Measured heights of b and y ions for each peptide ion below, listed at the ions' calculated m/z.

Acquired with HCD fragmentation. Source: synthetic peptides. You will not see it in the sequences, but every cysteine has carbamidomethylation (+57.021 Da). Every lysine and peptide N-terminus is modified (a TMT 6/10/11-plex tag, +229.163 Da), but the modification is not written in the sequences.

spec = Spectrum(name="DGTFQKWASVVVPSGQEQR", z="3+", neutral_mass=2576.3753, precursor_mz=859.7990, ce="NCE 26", peak_list=[
    (175.119, 100, "y1"),
    (303.178, 300, "y2"),
    (345.197, 150, "b1"),
    (401.196, 50, "y7^2"),
    (568.329, 200, "b6^2"),
    (661.369, 300, "b7^2"),
    (696.887, 500, "b8^2"),
    (740.403, 300, "b9^2"),
    (789.938, 500, "b10^2"),
    (801.385, 649, "y7"),
    (839.472, 799, "b11^2"),
    (889.006, 999, "b12^2"),
    (900.453, 250, "y8"),
    (999.522, 150, "y9"),
    (1098.590, 50, "y10"),
    (1117.100, 100, "y18^2"),
    (1138.110, 100, "b17^2"),
    (1185.622, 100, "y11")
])

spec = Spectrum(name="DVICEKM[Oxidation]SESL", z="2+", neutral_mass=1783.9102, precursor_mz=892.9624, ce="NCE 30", peak_list=[
    (345.197, 999, "b1"),
    (444.266, 749, "b2"),
    (557.350, 624, "b3"),
    (602.344, 624, "b6^2"),
    (675.862, 250, "b7^2"),
    (717.380, 250, "b4"),
    (719.378, 125, "b8^2"),
    (783.899, 874, "b9^2"),
    (827.415, 500, "b10^2"),
    (846.423, 375, "b5"),
    (939.502, 125, "y6"),
    (1228.575, 250, "y8"),
    (1341.659, 125, "y9"),
    (1440.728, 125, "y10"),
    (1566.791, 250, "b9")
])

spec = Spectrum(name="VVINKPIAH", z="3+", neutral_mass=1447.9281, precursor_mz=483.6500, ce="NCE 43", peak_list=[
    (156.077, 999, "y1"),
    (227.114, 210, "y2"),
    (329.239, 400, "b1"),
    (340.198, 10, "y3"),
    (428.307, 559, "b2"),
    (437.251, 20, "y4"),
    (506.850, 509, "b5^2"),
    (541.391, 290, "b3"),
    (555.376, 30, "b6^2"),
    (611.918, 50, "b7^2"),
    (655.434, 180, "b4")
])

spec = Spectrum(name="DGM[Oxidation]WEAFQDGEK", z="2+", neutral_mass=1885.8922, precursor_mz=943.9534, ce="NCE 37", peak_list=[
    (345.197, 360, "b1"),
    (376.276, 470, "y1"),
    (402.219, 190, "b2"),
    (505.318, 80, "y2"),
    (549.254, 70, "b3"),
    (562.340, 999, "y3"),
    (677.367, 220, "y4"),
    (735.333, 30, "b4"),
    (805.425, 150, "y5"),
    (864.376, 60, "b5"),
    (935.413, 60, "b6"),
    (952.494, 190, "y6"),
    (1023.531, 230, "y7"),
    (1082.481, 20, "b7"),
    (1152.573, 110, "y8"),
    (1325.567, 30, "b9"),
    (1338.653, 60, "y9")
])

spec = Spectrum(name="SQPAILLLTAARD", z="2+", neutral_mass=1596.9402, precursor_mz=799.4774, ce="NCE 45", peak_list=[
    (290.146, 90, "y2"),
    (317.202, 999, "b1"),
    (361.183, 70, "y3"),
    (432.220, 120, "y4"),
    (445.261, 819, "b2"),
    (533.268, 130, "y5"),
    (542.314, 80, "b3"),
    (613.351, 809, "b4"),
    (646.352, 110, "y6"),
    (726.435, 739, "b5"),
    (759.436, 120, "y7"),
    (839.519, 480, "b6"),
    (872.520, 100, "y8"),
    (952.603, 150, "b7"),
    (985.604, 50, "y9"),
    (1056.641, 70, "y10"),
    (1153.694, 270, "y11"),
    (1166.735, 30, "b9"),
    (1281.753, 30, "y12")
])

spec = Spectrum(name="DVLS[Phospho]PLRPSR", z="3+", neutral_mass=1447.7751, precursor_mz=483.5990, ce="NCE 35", peak_list=[
    (175.119, 130, "y1"),
    (180.106, 30, "y3^2"),
    (258.156, 60, "y4^2"),
    (262.151, 30, "y2"),
    (345.197, 180, "b1"),
    (359.204, 300, "y3"),
    (363.224, 999, "y6^2"),
    (444.266, 200, "b2"),
    (552.800, 20, "y9^2"),
    (557.350, 70, "b3"),
    (628.389, 30, "y5")
])

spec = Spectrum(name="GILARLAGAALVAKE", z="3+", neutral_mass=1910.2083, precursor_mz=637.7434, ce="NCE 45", peak_list=[
    (148.060, 60, "y1"),
    (253.163, 40, "y2^2"),
    (287.192, 310, "b1"),
    (370.753, 310, "b5^2"),
    (400.276, 639, "b2"),
    (427.295, 50, "b6^2"),
    (462.813, 70, "b7^2"),
    (491.324, 130, "b8^2"),
    (505.318, 539, "y2"),
    (513.360, 829, "b3"),
    (526.843, 290, "b9^2"),
    (562.361, 749, "b10^2"),
    (576.355, 999, "y3"),
    (584.397, 380, "b4"),
    (618.903, 739, "b11^2"),
    (668.437, 310, "b12^2"),
    (675.424, 579, "y4"),
    (703.956, 130, "b13^2"),
    (740.498, 60, "b5"),
    (788.508, 170, "y5"),
    (813.019, 90, "y14^2"),
    (859.545, 140, "y6"),
    (987.604, 100, "y8"),
    (1052.678, 120, "b9"),
    (1058.641, 90, "y9"),
    (1123.715, 210, "b10"),
    (1171.725, 40, "y10"),
    (1236.799, 140, "b11"),
    (1335.867, 50, "b12"),
    (1406.905, 70, "b13")
])

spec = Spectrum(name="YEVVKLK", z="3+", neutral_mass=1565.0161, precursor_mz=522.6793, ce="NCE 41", peak_list=[
    (376.276, 989, "y1"),
    (393.234, 509, "b1"),
    (423.812, 210, "y3^2"),
    (473.347, 310, "y4^2"),
    (489.360, 789, "y2"),
    (522.276, 999, "b2"),
    (539.339, 430, "b5^2"),
    (587.402, 519, "y6^2"),
    (595.881, 170, "b6^2"),
    (621.345, 649, "b3"),
    (720.413, 480, "b4"),
    (846.618, 170, "y3"),
    (945.686, 110, "y4")
])

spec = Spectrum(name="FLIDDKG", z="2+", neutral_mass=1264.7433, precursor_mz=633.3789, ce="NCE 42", peak_list=[
    (377.239, 999, "b1"),
    (433.297, 919, "y2"),
    (490.323, 779, "b2"),
    (548.324, 559, "y3"),
    (603.407, 270, "b3"),
    (663.351, 400, "y4"),
    (718.434, 460, "b4"),
    (776.435, 300, "y5"),
    (833.461, 390, "b5"),
    (889.519, 250, "y6")
])

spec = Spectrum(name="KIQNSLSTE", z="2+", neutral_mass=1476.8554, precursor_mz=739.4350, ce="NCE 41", peak_list=[
    (148.060, 170, "y1"),
    (249.108, 160, "y2"),
    (336.140, 20, "y3"),
    (471.810, 809, "b4^2"),
    (515.326, 999, "b5^2"),
    (571.869, 220, "b6^2"),
    (587.428, 410, "b1"),
    (615.385, 150, "b7^2"),
    (700.512, 120, "b2"),
    (828.571, 110, "b3"),
    (942.614, 190, "b4"),
    (1029.646, 160, "b5"),
    (1142.730, 30, "b6")
])

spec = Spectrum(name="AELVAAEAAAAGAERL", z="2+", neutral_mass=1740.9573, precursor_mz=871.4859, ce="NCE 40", peak_list=[
    (132.102, 10, "y1"),
    (288.203, 200, "y2"),
    (301.207, 559, "b1"),
    (417.246, 20, "y3"),
    (430.250, 999, "b2"),
    (488.283, 20, "y4"),
    (543.334, 559, "b3"),
    (545.304, 50, "y5"),
    (616.341, 30, "y6"),
    (642.402, 340, "b4"),
    (687.378, 40, "y7"),
    (713.440, 240, "b5"),
    (758.416, 40, "y8"),
    (784.477, 150, "b6"),
    (805.939, 10, "b15^2"),
    (829.453, 130, "y9"),
    (913.519, 110, "b7"),
    (958.495, 40, "y10"),
    (984.556, 70, "b8"),
    (1029.532, 60, "y11"),
    (1055.593, 50, "b9"),
    (1100.569, 140, "y12"),
    (1126.631, 20, "b10"),
    (1199.638, 120, "y13"),
    (1312.722, 70, "y14"),
    (1441.765, 30, "y15")
])

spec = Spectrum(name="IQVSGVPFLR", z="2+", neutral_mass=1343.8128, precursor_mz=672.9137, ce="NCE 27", peak_list=[
    (175.119, 659, "y1"),
    (288.203, 40, "y2"),
    (343.254, 999, "b1"),
    (471.313, 330, "b2"),
    (532.324, 250, "y4"),
    (570.381, 280, "b3"),
    (657.413, 110, "b4"),
    (688.414, 110, "y6"),
    (714.435, 100, "b5"),
    (775.446, 250, "y7"),
    (813.503, 549, "b6"),
    (874.515, 160, "y8"),
    (1002.573, 420, "y9"),
    (1057.624, 90, "b8"),
    (1170.708, 130, "b9")
])

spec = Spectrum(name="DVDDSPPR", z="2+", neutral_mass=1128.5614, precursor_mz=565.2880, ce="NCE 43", peak_list=[
    (175.119, 180, "y1"),
    (272.172, 80, "y2"),
    (345.197, 320, "b1"),
    (369.224, 190, "y3"),
    (444.266, 100, "b2"),
    (456.257, 999, "y4"),
    (559.292, 300, "b3"),
    (571.283, 150, "y5"),
    (674.319, 669, "b4"),
    (686.310, 20, "y6"),
    (761.352, 270, "b5"),
    (785.379, 120, "y7")
])

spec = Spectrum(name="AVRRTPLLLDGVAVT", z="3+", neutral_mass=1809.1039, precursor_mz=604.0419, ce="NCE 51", peak_list=[
    (120.066, 390, "y1"),
    (219.134, 110, "y2"),
    (278.692, 40, "b3^2"),
    (301.207, 190, "b1"),
    (356.743, 60, "b4^2"),
    (400.276, 100, "b2"),
    (455.793, 100, "b6^2"),
    (512.335, 280, "b7^2"),
    (556.377, 140, "b3"),
    (568.877, 270, "b8^2"),
    (625.419, 240, "b9^2"),
    (682.932, 999, "b10^2"),
    (711.443, 390, "b11^2"),
    (760.977, 30, "b12^2"),
    (1023.662, 30, "b7")
])